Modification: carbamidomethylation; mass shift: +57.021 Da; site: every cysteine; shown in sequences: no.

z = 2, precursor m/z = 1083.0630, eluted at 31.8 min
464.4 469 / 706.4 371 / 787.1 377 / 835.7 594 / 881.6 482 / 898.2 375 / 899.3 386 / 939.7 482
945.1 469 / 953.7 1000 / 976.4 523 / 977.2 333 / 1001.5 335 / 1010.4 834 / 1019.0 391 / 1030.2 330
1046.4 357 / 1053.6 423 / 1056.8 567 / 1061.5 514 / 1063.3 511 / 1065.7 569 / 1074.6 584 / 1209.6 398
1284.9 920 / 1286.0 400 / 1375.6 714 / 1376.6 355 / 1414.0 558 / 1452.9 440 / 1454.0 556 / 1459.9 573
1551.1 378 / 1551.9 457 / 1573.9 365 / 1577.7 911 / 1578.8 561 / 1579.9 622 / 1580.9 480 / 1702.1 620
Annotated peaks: 464.4: y4 | 1284.9: y11 | 1414.0: y12 | 1551.1: y13 | 976.4: y17(2+) | 881.6: b8 | 1459.9: b13 | 787.1: b14(2+) | 1702.1: b15 | 953.7: b17(2+) | 1286.0: y11 isotope
Proposed peptides: {"TLGLTEHEAEQHIIEGFLK": "confident, 99%"}
PTMs: none
Precursor mass error: -2.3 ppm
Intensity explained: 31%
Backbone bonds with an ion: 8 of 18
Measured neutral mass: 2164.111 Da
Residues the ladder does not order: T1-L2, G3-E6, A9-I13, G16-F17, L18-K19

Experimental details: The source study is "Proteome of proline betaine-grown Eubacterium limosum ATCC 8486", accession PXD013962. Sample source (organism): Eubacterium limosum. Digested with trypsin. Instrument used: Orbitrap Fusion. Fragment masses are of low resolution, good to about 0.5 m/z.